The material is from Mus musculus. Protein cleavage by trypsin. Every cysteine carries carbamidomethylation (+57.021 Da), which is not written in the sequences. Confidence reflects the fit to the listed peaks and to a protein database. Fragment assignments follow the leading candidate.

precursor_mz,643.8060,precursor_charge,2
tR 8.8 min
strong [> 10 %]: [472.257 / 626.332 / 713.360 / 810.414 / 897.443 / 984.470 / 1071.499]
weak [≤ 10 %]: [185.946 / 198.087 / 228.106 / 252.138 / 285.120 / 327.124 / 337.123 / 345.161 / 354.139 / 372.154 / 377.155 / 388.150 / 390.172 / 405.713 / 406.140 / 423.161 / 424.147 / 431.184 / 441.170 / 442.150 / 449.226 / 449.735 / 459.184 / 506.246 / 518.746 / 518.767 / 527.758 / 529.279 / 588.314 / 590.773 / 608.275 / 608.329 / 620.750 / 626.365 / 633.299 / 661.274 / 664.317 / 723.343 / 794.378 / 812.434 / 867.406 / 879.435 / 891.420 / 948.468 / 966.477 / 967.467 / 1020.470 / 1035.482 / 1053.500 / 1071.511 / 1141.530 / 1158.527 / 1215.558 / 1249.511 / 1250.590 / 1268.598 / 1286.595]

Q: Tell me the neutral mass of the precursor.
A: Mass (neutral) 1285.597 Da, computed as (m/z − 1.00728) × 2.

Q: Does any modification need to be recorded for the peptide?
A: No modification to report.

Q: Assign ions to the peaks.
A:
198.09	b(3)-18
285.12	b(4)-18
372.15	b(5)-18
405.71	y(8)^2
449.23	y(9)^2
459.18	b(6)-18
472.26	y(4)
529.28	y(5)
626.33	y(6)
661.27	b(8)
713.36	y(7)
810.41	y(8)
879.44	y(9)-18
897.44	y(9)
966.48	y(10)-18
967.47	y(10)-17
984.47	y(10)
1053.50	y(11)-18
1071.51	y(11)
1141.53	y(12)-17
1158.53	y(12)
1215.56	y(13)
1286.60	parent

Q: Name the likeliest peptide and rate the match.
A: AGSSSSPSPGPPMK (99%)

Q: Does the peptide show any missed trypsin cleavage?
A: Missed cleavages: none.

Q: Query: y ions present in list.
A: y4, y5, y6, y7, y8, y9, y10, y11, y12 and y13.

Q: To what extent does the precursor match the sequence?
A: Theoretical m/z 643.8059; mass error +0.2 ppm.

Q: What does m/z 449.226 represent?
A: mz=449.226; ion=y(9)^2; description=the last 9 residues (SPSPGPPMK), charge 2+